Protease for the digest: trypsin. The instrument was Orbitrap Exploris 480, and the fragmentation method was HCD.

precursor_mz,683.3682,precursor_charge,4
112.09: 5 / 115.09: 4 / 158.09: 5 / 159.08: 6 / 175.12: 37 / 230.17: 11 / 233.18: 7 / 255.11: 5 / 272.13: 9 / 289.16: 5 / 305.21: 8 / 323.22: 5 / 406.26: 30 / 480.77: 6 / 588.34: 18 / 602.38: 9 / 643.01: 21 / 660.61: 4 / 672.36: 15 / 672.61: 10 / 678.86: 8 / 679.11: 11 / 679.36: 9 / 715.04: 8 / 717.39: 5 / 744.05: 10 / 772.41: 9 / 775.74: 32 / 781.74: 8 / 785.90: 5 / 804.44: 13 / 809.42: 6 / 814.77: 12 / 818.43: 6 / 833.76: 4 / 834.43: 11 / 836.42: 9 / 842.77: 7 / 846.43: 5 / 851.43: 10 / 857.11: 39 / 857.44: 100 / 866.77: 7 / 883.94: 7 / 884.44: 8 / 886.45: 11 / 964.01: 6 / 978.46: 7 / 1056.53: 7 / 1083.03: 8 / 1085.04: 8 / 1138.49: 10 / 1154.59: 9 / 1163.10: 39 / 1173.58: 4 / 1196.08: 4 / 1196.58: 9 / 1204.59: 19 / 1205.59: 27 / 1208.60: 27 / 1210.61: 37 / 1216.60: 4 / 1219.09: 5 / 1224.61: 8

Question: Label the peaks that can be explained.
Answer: imm. R-NH3 (112.09), y1-NH3 (158.09), y1 (175.12), y2-NH3 (272.13), y2 (289.16), cleaved tag (305.21), b1 (406.26), b6 2+ (480.77), y5 (588.34), b3 (602.38), y13 3+ (643.01), parent-H2O 4+ (678.86), parent-NH3 4+ (679.11), parent-NH3 4+ 13C (679.36), b13 3+ (715.04), y6 (717.39), b14 3+ (744.05), y17 3+ (775.74), b15 3+ (781.74), y10 2+ (785.90), b5 (804.44), b16 3+ (814.77), y7 (818.43), y11 2+ (836.42), y13 2+ (964.01), y8 (978.46), y15-NH3 2+ (1056.53), y9 (1138.49), y17-NH3 2+ (1154.59), y17 2+ (1163.10)

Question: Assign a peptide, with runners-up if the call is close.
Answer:
1. [+304.2071]-TPVSDRVTK[+304.2071]C[+57.0215]C[+57.0215]TESLVNR	99%

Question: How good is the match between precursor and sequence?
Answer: The error is -0.5 ppm, given a calculated m/z of 683.3685.

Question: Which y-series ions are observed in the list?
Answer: y1, y2, y5, y6, y7, y8, y9, y10, y11, y13 and y17.